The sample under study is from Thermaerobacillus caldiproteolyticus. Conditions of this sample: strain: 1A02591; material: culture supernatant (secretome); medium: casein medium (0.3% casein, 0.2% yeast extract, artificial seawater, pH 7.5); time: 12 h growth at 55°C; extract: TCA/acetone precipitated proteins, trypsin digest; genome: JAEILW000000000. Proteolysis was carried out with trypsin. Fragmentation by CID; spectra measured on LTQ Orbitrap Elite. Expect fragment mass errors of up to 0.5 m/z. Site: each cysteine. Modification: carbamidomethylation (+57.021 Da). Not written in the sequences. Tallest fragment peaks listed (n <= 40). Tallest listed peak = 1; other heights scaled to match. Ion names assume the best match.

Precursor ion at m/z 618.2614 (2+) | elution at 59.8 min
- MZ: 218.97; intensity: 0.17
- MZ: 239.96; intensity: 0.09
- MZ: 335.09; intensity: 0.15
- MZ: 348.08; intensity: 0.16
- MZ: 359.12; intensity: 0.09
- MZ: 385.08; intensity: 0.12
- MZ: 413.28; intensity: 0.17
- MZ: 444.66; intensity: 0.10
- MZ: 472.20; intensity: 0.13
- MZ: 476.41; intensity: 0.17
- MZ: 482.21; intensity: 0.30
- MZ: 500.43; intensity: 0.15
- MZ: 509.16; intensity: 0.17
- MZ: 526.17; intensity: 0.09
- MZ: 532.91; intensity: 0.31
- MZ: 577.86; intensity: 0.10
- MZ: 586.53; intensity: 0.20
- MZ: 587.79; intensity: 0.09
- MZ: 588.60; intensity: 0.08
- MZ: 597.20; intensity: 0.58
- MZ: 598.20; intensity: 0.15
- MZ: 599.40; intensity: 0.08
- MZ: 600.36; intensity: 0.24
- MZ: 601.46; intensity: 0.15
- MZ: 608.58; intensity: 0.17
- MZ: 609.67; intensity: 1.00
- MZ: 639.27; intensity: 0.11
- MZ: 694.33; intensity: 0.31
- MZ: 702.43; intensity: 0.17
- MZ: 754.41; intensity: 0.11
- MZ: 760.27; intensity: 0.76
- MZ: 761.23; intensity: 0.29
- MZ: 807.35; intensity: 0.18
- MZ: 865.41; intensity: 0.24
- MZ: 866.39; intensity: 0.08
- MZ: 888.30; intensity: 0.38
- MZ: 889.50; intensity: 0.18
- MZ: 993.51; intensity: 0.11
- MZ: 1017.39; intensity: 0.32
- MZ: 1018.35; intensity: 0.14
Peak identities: 335.09 = y2 +CR; 482.21 = y3 +F; 597.20 = y4 +D; 760.27 = y5 +Y; 888.30 = y6 +Q; 444.66 = y6 2+; 1017.39 = y7 +E; 509.16 = y7 2+; 218.97 = b2 +FA; 348.08 = b3 +E; 639.27 = b5 +QY; 609.67 = precursor-H2O 2+; 598.20 = y4 isotope; 761.23 = y5 isotope; 889.50 = y6 isotope; 1018.35 = y7 isotope
ID: FAEQYDFCR [99%]
PTMs: only the fixed ones
Calculated monoisotopic mass: 1234.5077 Da
Order not shown by the fragments: F1-A2, C8-R9